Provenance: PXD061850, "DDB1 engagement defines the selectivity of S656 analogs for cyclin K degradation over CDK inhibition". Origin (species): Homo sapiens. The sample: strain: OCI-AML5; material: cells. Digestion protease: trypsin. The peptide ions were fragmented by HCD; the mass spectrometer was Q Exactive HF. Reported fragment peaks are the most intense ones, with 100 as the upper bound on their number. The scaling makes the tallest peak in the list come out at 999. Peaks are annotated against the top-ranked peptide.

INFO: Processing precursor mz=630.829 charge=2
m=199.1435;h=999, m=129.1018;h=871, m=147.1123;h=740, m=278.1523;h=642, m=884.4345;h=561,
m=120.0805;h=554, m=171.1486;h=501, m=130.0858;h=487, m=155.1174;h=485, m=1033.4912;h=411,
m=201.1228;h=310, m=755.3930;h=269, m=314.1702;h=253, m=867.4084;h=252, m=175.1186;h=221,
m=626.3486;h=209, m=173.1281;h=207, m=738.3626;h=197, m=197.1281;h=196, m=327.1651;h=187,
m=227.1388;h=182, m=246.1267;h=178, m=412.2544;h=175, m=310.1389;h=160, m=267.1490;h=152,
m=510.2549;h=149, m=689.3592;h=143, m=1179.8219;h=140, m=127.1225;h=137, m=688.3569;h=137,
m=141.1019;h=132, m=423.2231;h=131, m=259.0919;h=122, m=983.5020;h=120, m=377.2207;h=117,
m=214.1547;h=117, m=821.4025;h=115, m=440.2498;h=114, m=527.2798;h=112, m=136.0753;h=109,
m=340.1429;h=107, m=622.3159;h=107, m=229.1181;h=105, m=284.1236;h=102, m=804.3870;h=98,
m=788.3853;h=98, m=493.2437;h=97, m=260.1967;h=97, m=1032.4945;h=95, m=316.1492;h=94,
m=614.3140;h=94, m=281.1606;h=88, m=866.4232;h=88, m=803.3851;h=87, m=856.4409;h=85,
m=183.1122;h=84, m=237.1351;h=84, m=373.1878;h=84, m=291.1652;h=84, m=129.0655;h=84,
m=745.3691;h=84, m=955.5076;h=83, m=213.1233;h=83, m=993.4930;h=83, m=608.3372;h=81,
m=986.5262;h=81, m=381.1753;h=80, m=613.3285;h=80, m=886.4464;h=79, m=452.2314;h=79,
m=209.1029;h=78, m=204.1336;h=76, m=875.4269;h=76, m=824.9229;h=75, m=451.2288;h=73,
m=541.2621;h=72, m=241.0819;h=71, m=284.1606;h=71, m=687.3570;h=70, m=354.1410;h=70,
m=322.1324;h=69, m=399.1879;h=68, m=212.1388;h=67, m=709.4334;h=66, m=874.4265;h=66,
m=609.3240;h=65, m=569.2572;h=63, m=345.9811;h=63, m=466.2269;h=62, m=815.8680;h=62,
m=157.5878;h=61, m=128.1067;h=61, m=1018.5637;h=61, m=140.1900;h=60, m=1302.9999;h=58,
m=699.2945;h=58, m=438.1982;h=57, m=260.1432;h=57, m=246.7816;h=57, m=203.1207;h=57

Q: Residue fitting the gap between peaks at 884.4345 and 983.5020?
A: The gap is 99.0675, which matches valine (V), residue mass 99.0684.

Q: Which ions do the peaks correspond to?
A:
y1-H2O: 129.1018
y1: 147.1123
y2: 278.1523
b8: 884.4345
y1-NH3: 130.0858
b1: 155.1174
b7: 755.3930
b8-NH3: 867.4084
b6: 626.3486
b7-NH3: 738.3626
b3: 327.1651
a4: 412.2544
b3-NH3: 310.1389
b5-NH3: 510.2549
a1: 127.1225
b4-NH3: 423.2231
b9: 983.5020
y3: 377.2207
y7: 821.4025
b4: 440.2498
b5: 527.2798
parent-NH3++: 622.3159
y9-NH3: 1032.4945
int. DLS: 316.1492
b8-H2O: 866.4232
a8: 856.4409
a9: 955.5076
b6-H2O: 608.3372
b2: 212.1388
b6-NH3: 609.3240
y2-H2O: 260.1432

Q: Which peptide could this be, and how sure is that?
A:
1. (+26.02)-KGDLSVEEVMK (confidence 85%)

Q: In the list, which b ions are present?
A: b1, b2, b3, b4, b5, b6, b7, b8 and b9.